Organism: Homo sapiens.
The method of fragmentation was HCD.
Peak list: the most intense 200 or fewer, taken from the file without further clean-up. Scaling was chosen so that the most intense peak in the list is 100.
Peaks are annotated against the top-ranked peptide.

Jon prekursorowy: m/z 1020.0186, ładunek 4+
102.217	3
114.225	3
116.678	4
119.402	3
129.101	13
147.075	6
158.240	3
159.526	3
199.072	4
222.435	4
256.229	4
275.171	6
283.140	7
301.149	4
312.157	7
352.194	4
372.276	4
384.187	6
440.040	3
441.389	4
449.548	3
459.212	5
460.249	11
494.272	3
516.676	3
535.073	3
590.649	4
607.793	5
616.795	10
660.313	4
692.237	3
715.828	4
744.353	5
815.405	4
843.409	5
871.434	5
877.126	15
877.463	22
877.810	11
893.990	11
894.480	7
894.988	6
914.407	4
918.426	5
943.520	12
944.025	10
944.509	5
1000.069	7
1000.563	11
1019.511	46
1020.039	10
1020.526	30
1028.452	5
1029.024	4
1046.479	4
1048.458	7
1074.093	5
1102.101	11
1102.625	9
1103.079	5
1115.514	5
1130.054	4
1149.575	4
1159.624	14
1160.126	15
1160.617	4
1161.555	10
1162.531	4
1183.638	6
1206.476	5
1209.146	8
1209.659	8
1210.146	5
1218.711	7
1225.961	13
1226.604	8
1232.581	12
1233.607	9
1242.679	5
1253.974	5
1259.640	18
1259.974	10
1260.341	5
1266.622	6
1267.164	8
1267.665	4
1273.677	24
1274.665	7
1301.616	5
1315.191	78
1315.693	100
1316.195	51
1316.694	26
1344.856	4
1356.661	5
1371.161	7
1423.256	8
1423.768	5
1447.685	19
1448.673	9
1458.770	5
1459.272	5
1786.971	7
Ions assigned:
y1	147.075
y2	275.171
b4-18	283.140
b4	301.149
b5-18	384.187
b6	459.212
y4	460.249
b13-18^2	607.793
b13^2	616.795
b14^2	660.313
b15-17^2	715.828
y25^3	877.126
y25^3 isotope	877.463
y17^2	893.990
y18^2	943.520
y18^2 isotope	944.025
y19^2	1000.069
y19^2 isotope	1000.563
b11	1048.458
y21^2	1102.101
y22^2	1159.624
y22^2 isotope	1160.126
b12	1161.555
y23^2	1209.146
b13	1232.581
y11	1273.677
b14-18	1301.616
y25^2	1315.191
y25^2 isotope	1315.693
y25^2 2nd isotope	1316.195
y25^2 3rd isotope	1316.694
b15	1447.685
y17	1786.971
Candidate peptides: {"GGSVTGATC[+57.0215]KELASQPDVDGFLVGGASLKPEFVDIINAKQ isolated at M+1": "90%"}
Explained intensity: 54%
Precursor neutral mass: 4076.045 Da (M+1 peak)